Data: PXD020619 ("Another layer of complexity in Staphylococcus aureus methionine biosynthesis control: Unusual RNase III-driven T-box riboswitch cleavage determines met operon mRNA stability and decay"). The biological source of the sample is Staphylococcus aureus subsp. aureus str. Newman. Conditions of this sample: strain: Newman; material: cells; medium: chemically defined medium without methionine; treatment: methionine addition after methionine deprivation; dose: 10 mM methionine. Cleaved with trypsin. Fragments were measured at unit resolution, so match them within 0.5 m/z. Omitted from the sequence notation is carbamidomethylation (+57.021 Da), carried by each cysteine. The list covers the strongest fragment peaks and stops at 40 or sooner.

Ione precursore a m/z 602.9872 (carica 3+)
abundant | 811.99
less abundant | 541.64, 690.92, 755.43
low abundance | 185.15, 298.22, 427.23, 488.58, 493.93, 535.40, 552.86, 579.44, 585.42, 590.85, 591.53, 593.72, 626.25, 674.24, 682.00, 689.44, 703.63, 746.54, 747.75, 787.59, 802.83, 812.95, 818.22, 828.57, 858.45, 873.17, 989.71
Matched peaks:
185.15 → b2
298.22 → b3
427.23 → b4
488.58 → y8²⁺
541.64 → y13³⁺
552.86 → y9²⁺
579.44 → y14³⁺
585.42 → b10²⁺
626.25 → y10²⁺
682.00 → y11-H2O²⁺
690.92 → y11²⁺
746.54 → y12-H2O²⁺
755.43 → y12²⁺
811.99 → y13²⁺
Match: ALLEEFQSNHIEQLK[+8.0142]
Confidence: 99%
Alternatives: none
Modifications: a heavy SILAC label on K15
Calculated monoisotopic mass: 1805.9403 Da
Error: -0.3 ppm
Matched intensity: 86%
Cleavages seen: 8 of 14
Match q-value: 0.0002
Measured neutral mass: 1805.940 Da